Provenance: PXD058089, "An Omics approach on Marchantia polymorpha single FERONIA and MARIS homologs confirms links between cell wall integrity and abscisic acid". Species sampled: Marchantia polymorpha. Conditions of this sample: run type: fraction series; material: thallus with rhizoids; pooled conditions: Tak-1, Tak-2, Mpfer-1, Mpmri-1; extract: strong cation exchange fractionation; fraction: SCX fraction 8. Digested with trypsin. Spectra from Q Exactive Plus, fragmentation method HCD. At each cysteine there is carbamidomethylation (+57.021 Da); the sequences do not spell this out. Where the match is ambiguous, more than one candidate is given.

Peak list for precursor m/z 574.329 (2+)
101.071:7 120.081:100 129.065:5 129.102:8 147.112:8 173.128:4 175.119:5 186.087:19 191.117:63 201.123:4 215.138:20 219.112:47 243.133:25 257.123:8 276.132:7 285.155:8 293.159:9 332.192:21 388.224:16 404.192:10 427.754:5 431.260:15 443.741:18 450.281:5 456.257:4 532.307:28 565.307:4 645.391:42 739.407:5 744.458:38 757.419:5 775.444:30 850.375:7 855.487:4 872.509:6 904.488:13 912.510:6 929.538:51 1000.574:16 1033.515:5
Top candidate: FAGQVLTVGQK (secure)
Modifications: none; Bonds covered: 9 of 10; Measured neutral mass: 1146.643 Da; Residues the ladder does not order: G9-Q10
Peaks accounted for: 101.071 imm Q | 120.081 imm F | 129.065 internal AG | 129.102 y1-H2O | 147.112 y1 | 173.128 internal TV-CO | 186.087 internal GQ | 191.117 a2 | 201.123 internal TV | 215.138 internal LT | 219.112 b2 | 257.123 internal AGQ | 276.132 b3 | 285.155 internal GQV | 332.192 y3 | 404.192 b4 | 427.754 y8-H2O++ | 431.260 y4 | 532.307 y5 | 645.391 y6 | 744.458 y7 | 872.509 y8 | 912.510 y9-NH3 | 929.538 y9 | 1000.574 y10